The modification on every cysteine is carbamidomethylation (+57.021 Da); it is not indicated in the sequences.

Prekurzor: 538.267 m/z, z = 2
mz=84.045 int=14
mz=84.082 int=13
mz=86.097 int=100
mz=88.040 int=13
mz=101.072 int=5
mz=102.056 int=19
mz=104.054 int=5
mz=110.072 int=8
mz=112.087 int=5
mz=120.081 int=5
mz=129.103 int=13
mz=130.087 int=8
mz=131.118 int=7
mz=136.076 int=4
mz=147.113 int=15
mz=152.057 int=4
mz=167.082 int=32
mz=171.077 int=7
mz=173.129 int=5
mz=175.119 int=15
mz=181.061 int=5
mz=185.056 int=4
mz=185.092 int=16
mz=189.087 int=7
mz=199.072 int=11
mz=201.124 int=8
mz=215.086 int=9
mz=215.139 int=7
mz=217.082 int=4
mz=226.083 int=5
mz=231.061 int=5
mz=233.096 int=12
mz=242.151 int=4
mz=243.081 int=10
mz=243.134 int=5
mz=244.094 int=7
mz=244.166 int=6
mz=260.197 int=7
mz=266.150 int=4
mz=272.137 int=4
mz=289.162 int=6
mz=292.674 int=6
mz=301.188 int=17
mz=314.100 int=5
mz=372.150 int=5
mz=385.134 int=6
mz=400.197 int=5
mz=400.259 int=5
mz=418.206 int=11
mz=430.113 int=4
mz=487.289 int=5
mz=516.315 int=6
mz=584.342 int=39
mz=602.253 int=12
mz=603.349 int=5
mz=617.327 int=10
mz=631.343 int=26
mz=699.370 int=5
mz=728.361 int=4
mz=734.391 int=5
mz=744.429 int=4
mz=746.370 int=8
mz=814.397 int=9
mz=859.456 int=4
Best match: ESLEDQNLK
Est. probability: 99%
Molecular formula: C44H74N12O19
Explained intensity: 39%
Bond coverage: 5 of 8
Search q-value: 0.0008
Organism: Homo sapiens
Precursor neutral mass: 1074.519 Da
Fragment assignments:
  147.113 y1
  260.197 y2
  617.327 y5
  746.370 y6
  859.456 y7
  217.082 b2
  129.103 y1-H2O
  130.087 y1-NH3
  728.361 y6-H2O
  199.072 b2-H2O
  102.056 a1
  189.087 a2
  84.045 imm E-H2O
  84.082 imm K-NH3
  86.097 imm L/I
  88.040 imm D
  101.072 imm Q
Likely also present: EMDDPSVGPK, charge 2, m/z 537.74; its peaks: y2 244.166, y3 301.188, y4 400.259, y5 487.289, y6 584.342, y7 699.370, y8 814.397

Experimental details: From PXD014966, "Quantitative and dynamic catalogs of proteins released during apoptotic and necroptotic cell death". Source species: Homo sapiens. Experimental condition: time: 7 h; method: label-free. The digest was prepared with trypsin. Dissociation method: HCD.